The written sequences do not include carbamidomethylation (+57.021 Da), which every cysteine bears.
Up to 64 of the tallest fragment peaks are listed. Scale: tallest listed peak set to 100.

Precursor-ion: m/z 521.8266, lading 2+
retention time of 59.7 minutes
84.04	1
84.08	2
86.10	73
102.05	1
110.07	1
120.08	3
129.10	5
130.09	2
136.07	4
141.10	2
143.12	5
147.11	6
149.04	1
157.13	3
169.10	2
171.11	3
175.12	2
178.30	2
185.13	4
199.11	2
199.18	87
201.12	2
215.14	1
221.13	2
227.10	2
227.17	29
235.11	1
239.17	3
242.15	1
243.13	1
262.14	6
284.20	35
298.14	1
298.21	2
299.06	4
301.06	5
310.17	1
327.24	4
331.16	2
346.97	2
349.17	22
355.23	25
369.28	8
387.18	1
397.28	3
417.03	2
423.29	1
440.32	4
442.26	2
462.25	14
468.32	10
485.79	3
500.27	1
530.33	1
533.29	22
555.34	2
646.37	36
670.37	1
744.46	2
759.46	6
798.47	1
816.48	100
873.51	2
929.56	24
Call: ILGIIAISDK, 0.50; else IIGIIAISDK, 0.50
These differ only by I and L, which have the same mass.
Ions assigned under the best match: 147.11 (y_1); 262.14 (y_2); 349.17 (y_3); 462.25 (y_4); 533.29 (y_5); 646.37 (y_6); 759.46 (y_7); 816.48 (y_8); 929.56 (y_9); 227.17 (b_2); 284.20 (b_3); 397.28 (b_4); 129.10 (y_1-H2O); 130.09 (y_1-NH3); 331.16 (y_3-H2O); 798.47 (y_8-H2O); 199.18 (a_2); 369.28 (a_4); 143.12 (int(LG-CO)); 157.13 (int(IA-CO)); 171.11 (int(LG)); 185.13 (int(IA)); 201.12 (int(IS)); 298.21 (int(IIA)); 355.23 (int(GIIA)); 387.18 (int(AISD)); 84.08 (Imm-K-NH3); 86.10 (Imm-L/I)

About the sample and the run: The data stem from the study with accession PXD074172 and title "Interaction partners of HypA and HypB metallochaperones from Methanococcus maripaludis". The sample analysed here came from Methanococcus maripaludis. Experimental condition: material: Strep-Tactin affinity-purified protein complexes. The proteins had been digested by trypsin. The mass spectrometer was Orbitrap Fusion Lumos.